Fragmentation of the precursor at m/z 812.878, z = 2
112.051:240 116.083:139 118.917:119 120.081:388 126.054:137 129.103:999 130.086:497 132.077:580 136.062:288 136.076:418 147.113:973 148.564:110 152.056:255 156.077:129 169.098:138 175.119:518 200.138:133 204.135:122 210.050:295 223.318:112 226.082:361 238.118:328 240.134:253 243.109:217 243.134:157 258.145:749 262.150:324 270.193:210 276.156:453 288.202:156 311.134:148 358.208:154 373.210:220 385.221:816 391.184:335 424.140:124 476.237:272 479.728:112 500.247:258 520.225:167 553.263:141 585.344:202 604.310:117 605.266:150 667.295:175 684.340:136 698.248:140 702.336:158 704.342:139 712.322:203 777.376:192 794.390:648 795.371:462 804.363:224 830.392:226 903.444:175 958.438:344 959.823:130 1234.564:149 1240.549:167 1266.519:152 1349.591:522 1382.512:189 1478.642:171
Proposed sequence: RLN[Deamidated]DTTQQFEDEK
Estimated confidence: 99%
Other possibilities: none close
PTMs: deamidation on N3
Elemental formula: C67H105N19O28
Calculated mass: 1623.7376 Da
Matched intensity: 45%
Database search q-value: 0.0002
Source protein: Myosin-11 (nmy-1, Q20641)
Residues: 1844-1856
Protein's organism: Caenorhabditis elegans
Precursor neutral mass: 1623.741 Da
Interpreted peaks: 129.103 y1-H2O, 147.113 y1, 385.221 b3, 258.145 y2-H2O, 1349.591 b11, 130.086 y1-NH3, 276.156 y2, 120.081 F immonium, 391.184 y3, 500.247 b4, 830.392 b7, 804.363 precursor-NH3²⁺, 270.193 b2, 667.295 y5, 1478.642 b12, 1240.549 y10, 520.225 y4, 702.336 b6, 1234.564 b10, 553.263 b9²⁺, 684.340 b6-H2O, 479.728 b8²⁺

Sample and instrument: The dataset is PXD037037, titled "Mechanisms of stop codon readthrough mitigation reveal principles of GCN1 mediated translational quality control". Organisms in this study: Caenorhabditis elegans and Homo sapiens. The proteins had been digested by trypsin. Tandem mass spectra were obtained on Q Exactive HF by means of HCD fragmentation.